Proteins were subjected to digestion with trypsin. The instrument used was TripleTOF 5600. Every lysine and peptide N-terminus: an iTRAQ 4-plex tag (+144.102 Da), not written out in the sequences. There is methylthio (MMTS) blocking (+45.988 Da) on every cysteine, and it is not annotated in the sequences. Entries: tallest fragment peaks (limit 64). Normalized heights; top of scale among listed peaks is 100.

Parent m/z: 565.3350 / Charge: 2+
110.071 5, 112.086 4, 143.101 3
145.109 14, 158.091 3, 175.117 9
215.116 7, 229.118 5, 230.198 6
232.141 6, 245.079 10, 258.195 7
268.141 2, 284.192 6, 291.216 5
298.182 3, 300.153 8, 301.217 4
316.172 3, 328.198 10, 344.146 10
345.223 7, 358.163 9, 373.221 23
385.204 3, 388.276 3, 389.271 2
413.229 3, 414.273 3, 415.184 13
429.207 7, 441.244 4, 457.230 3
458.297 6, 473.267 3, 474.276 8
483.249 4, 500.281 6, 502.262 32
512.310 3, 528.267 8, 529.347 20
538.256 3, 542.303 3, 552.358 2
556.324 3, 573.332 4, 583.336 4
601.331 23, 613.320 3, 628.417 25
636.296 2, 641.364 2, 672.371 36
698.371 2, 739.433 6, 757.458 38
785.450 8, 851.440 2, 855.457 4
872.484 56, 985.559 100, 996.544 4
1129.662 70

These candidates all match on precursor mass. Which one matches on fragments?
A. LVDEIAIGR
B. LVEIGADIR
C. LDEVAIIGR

Answer: C, LDEVAIIGR.

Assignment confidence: 99%
Fragment assignments:
175.117	y1
232.141	y2
345.223	y3
529.347	y5
628.417	y6
757.458	y7
872.484	y8
258.195	b1
373.221	b2
502.262	b3
601.331	b4
672.371	b5
785.450	b6
158.091	y1-NH3
215.116	y2-NH3
328.198	y3-NH3
512.310	y5-NH3
739.433	y7-H2O
855.457	y8-NH3
230.198	a1
474.276	a3
573.332	a4
556.324	p-H2O 2+
229.118	EV internal
245.079	DE internal
300.153	EVA internal
344.146	DEV internal
415.184	DEVA internal
112.086	imm(R-NH3)
145.109	intact tag